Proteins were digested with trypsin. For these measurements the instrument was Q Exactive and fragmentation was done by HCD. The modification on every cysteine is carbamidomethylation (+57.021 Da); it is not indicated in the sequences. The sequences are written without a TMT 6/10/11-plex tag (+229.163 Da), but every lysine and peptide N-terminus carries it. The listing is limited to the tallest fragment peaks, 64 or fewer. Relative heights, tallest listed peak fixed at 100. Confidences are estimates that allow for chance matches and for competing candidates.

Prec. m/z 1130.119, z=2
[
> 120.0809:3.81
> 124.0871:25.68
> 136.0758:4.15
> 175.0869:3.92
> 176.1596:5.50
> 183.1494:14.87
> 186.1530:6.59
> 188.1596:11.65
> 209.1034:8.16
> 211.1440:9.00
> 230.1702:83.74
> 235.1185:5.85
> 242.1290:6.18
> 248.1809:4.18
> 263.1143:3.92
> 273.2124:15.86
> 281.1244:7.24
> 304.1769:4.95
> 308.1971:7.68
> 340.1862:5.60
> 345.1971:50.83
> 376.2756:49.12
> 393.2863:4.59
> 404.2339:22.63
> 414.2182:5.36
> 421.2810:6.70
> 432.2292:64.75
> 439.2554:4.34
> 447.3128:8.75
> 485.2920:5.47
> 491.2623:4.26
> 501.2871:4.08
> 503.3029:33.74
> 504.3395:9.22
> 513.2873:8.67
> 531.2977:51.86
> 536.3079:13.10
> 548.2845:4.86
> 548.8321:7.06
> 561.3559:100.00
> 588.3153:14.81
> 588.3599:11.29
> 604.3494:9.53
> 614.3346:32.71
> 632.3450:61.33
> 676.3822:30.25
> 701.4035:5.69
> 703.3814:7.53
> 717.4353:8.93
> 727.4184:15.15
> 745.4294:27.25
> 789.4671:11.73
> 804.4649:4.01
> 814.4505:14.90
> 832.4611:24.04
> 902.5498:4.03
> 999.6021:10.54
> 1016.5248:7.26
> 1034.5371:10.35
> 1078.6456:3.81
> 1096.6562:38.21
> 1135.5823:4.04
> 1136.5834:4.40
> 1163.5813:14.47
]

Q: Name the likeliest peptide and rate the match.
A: DSVTLSW[Oxidation]EPPLIDGGAK (fairly high)

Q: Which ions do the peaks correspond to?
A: {"y1": 376.2756, "y2": 447.3128, "y3": 504.3395, "y4": 561.3559, "y5": 676.3822, "y6": 789.4671, "y7": 902.5498, "y8": 999.6021, "y9": 1096.6562, "y9++": 548.8321, "y13++": 814.4505, "b1": 345.1971, "b2": 432.2292, "b3": 531.2977, "b4": 632.3450, "b5": 745.4294, "b6": 832.4611, "b7": 1034.5371, "b8": 1163.5813, "y9-H2O": 1078.6456, "y10-H2O++": 604.3494, "b2-H2O": 414.2182, "b3-H2O": 513.2873, "b4-H2O": 614.3346, "b5-H2O": 727.4184, "b7-H2O": 1016.5248, "a2": 404.2339, "a3": 503.3029, "a5": 717.4353, "a6": 804.4649, "a8": 1135.5823, "PL-CO internal": 183.1494, "PL internal": 211.1440, "PPL internal": 308.1971, "PPLI internal": 421.2810, "PLID internal": 439.2554, "PPLID internal": 536.3079, "cleaved tag": 230.1702, "a8 isotope": 1136.5834}